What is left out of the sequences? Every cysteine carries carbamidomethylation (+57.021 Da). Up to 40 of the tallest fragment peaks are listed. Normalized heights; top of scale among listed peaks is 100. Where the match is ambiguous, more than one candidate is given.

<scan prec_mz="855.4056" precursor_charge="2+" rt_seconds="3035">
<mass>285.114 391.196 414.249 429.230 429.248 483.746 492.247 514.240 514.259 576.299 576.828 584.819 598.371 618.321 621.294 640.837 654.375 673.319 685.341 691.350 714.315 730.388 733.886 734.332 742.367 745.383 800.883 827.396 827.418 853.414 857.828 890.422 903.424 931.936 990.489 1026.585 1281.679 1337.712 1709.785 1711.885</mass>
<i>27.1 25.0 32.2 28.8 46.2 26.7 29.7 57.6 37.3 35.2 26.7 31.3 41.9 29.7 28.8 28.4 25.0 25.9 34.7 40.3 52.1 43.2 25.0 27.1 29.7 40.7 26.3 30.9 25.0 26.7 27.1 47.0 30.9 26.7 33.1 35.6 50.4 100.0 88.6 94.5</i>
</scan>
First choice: LSDLFGGMFGGGGPGGAGR
Estimated probability: 60%
Runners-up: another sequence or form (confidence 40%)
Measured neutral mass: 1708.797 Da
Assignments: b4 429.23, b5 576.30, y9 685.34, y10 742.37

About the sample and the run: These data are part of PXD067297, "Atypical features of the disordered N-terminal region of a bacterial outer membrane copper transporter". The biological source of the sample is Caulobacter vibrioides NA1000. The sample: strain: NA1000; medium: PYE. Proteins were digested with trypsin. Data acquired on timsTOF Pro.